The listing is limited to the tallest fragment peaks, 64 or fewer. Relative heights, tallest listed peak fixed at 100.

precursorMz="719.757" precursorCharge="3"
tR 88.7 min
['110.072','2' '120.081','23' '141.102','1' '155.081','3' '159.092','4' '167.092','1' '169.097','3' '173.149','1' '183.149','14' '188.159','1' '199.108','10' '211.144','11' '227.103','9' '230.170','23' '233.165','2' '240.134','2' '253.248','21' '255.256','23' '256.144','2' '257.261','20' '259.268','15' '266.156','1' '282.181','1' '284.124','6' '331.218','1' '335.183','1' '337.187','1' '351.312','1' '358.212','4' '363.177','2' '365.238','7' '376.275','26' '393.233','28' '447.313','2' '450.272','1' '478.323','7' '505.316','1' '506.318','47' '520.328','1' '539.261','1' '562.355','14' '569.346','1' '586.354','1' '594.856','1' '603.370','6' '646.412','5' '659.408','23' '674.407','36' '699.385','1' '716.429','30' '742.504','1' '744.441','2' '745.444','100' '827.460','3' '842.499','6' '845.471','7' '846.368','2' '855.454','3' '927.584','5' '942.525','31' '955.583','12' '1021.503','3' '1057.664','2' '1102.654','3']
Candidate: (+229.16)-YIPAAPIFLPEGPWK(+229.16) (confidence 99%)
Molecular formula: C102[13C]8H163N19[15N]2O23
Theoretical neutral mass: 2156.2440 Da
Bonds covered: 14 of 14
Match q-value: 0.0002
Protein match: glutamate N-acetyltransferase (KIW84_061833, A0A9D4W3I3)
Location: 79-93
Species: Pisum sativum
Observed mass: 2156.249 Da
Stretches of unproven order: none
Fragment annotation: 745.44 = b_5, 506.32 = b_2, 674.41 = b_4, 942.53 = y_6, 716.43 = y_4, 393.23 = b_1, 376.28 = y_1, 120.08 = imm. F, 230.17 = tag ion, 659.41 = y_3, 562.36 = y_2, 183.15 = internal-IP-CO, 955.58 = b_7, 211.14 = internal-IP, 199.11 = internal-PE-CO, 227.10 = internal-PE, 478.32 = a_2, 845.47 = y_5, 365.24 = a_1, 842.50 = b_6, 603.37 = b_3, 284.12 = internal-PEG, 927.58 = a_7, 646.41 = a_4, 358.21 = internal-PIF, 159.09 = imm. W, 155.08 = internal-GP, 827.46 = y_5-H2O, 1102.65 = b_8, 169.10 = internal-PA, 240.13 = internal-PAA, 282.18 = internal-IPA, 141.10 = internal-PA-CO, 337.19 = internal-PAAP, 450.27 = internal-PAAPI

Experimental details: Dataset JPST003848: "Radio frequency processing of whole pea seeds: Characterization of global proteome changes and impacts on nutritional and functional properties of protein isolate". This sample is of Lathyrus oleraceus subsp. oleraceus origin. Experimental condition: material: seed protein isolate. For digestion, trypsin was used. Instrument used: Q Exactive.